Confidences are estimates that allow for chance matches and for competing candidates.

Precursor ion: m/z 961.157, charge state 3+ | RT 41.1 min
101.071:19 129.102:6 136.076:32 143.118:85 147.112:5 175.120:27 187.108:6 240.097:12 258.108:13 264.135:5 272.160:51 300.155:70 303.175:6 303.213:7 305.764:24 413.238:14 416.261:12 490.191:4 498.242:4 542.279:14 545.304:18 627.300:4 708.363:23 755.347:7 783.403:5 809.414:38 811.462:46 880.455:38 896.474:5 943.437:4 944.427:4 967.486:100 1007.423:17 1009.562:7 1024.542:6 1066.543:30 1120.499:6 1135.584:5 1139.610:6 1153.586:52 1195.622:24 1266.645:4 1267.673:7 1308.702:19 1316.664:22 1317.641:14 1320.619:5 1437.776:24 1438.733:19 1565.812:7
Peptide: [Carbamidomethyl]-LELELRPTGEIEQYSVSATYELQR [tentative]; else LE[Carbamidomethyl]LELRPTGEIEQYSVSATYELQR [doubtful]
Positional isomers that this scan does not fully resolve.
Observed mass: 2880.449 Da
Peak annotations for the leading candidate: {"101.071": "imm(Q)", "136.076": "imm(Y)", "143.118": "a1", "175.120": "y1", "187.108": "internal SV", "240.097": "internal EQ-H2O", "258.108": "internal EQ", "272.160": "a2", "300.155": "b2", "303.175": "y2", "413.238": "b3", "416.261": "y3", "542.279": "b4", "545.304": "y4", "627.300": "internal PTGEIE", "708.363": "y5", "783.403": "b13++", "809.414": "y6", "811.462": "b6", "880.455": "y7", "967.486": "y8", "1009.562": "b8", "1066.543": "y9", "1135.584": "y10-H2O", "1153.586": "y10", "1195.622": "b10", "1308.702": "b11", "1316.664": "y11", "1437.776": "b12", "1565.812": "b13"}

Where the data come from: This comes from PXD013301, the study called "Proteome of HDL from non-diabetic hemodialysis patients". The biological source of the sample is Homo sapiens. Sample details: material: HDL from plasma; clinical group: healthy control (potential kidney donor). The digesting enzyme was trypsin. The measurements were made on Q Exactive.